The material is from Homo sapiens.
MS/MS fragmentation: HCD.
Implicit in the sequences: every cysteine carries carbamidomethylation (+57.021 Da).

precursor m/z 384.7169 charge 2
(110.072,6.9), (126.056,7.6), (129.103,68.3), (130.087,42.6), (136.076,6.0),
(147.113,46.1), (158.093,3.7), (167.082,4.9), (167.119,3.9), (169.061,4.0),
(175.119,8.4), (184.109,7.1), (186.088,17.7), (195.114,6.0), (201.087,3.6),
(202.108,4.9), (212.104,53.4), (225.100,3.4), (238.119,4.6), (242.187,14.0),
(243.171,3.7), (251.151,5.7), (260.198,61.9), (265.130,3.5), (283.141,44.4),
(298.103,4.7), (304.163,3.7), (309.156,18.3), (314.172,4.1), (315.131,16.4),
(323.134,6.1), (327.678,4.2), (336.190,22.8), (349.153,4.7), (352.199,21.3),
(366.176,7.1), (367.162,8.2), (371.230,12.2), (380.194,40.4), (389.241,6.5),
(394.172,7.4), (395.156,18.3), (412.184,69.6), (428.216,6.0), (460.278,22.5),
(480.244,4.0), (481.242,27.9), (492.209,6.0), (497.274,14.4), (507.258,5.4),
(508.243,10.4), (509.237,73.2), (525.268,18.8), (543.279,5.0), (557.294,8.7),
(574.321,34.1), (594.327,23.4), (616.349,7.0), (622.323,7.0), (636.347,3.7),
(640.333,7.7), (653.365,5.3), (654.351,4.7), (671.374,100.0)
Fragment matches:
m/z 147.11: y1 +K
m/z 260.20: y2 +L
m/z 389.24: y3 +E
m/z 460.28: y4 +A
m/z 574.32: y5 +N
m/z 671.37: y6 +P
m/z 336.19: y6++
m/z 195.11: b2 +PP
m/z 309.16: b3 +N
m/z 380.19: b4 +A
m/z 509.24: b5 +E
m/z 622.32: b6 +L
m/z 129.10: y1-H2O
m/z 130.09: y1-NH3
m/z 242.19: y2-H2O
m/z 243.17: y2-NH3
m/z 371.23: y3-H2O
m/z 557.29: y5-NH3
m/z 653.37: y6-H2O
m/z 654.35: y6-NH3
m/z 327.68: y6-NH3++
m/z 492.21: b5-NH3
m/z 167.12: a2
m/z 352.20: a4
m/z 481.24: a5
m/z 594.33: a6
m/z 158.09: NA-CO internal
m/z 184.11: PN-CO internal
m/z 186.09: NA internal
m/z 201.09: AE internal
m/z 212.10: PN internal
m/z 283.14: PNA internal
m/z 314.17: AEL internal
m/z 315.13: NAE internal
m/z 412.18: PNAE internal
m/z 428.22: NAEL internal
m/z 525.27: PNAEL internal
Peptide: PPNAELK, high
Formula: C34H57N9O11
Precursor mass error: +1.9 ppm
Explained intensity: 84%
Neutral mass: 767.419 Da
Residues whose order the peaks leave open: none